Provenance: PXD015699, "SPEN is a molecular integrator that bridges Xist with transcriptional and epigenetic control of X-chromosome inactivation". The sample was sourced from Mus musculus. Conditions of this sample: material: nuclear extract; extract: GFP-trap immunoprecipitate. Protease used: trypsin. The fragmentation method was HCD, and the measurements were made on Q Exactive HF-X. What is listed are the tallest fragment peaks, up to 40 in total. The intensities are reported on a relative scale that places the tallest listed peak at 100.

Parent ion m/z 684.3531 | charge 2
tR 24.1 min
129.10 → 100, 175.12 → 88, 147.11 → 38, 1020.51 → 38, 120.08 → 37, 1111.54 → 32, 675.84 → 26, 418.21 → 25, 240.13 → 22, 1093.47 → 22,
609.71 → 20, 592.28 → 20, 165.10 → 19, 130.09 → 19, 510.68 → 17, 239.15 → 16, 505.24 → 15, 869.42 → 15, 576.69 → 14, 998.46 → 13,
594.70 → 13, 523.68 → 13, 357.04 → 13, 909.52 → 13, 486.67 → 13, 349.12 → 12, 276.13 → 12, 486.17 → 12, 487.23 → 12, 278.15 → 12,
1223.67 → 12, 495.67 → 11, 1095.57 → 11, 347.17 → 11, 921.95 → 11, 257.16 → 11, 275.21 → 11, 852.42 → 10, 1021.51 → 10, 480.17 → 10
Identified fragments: 147.11 y1+, 278.15 y2+, 869.42 y7+, 998.46 y8+, 1111.54 y9+, 257.16 b2+, 129.10 y1-H2O+, 130.09 y1-NH3+, 239.15 b2-H2O+, 240.13 b2-NH3+, 675.84 p-NH3++, 505.24 internal KDFN, 120.08 imm. F
Best candidate: KQLEKDFNSMK 0.99
Chemical formula: C59H98N16O19S; Precursor error: +0.1 ppm; Share of listed intensity explained: 43%; Source protein: Large ribosomal subunit protein uL3 (Rpl3, P27659); Residues: 144-154; Taxon: Mus musculus; Residues the ladder does not order: K1-Q2, K5-S9